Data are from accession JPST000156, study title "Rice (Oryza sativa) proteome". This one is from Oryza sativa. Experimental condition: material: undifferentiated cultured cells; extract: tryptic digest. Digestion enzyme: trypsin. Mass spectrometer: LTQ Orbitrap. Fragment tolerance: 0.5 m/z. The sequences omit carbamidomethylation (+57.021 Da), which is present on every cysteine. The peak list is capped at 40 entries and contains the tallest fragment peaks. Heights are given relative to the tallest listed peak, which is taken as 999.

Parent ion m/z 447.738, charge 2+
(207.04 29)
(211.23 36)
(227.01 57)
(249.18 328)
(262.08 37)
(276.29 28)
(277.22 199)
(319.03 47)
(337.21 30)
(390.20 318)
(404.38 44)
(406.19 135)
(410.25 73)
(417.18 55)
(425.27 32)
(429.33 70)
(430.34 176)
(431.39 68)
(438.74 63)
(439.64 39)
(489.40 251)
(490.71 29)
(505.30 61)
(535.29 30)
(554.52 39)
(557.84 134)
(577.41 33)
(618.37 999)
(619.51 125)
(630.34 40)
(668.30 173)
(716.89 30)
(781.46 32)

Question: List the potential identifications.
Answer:
1) YLEVNTR (prob. 0.98)

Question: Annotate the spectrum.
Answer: 618.37 [y5]; 249.18 [a2]; 390.20 [y3]; 489.40 [y4]; 277.22 [b2]; 406.19 [b3]; 619.51 [y5 M+1]; 438.74 [prec-H2O++]; 505.30 [b4]; 276.29 [y2]

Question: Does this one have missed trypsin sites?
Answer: No, none.

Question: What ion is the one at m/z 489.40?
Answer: The peak at m/z 489.40 is the ion y4, which here means the last 4 residues (VNTR), charge 1+.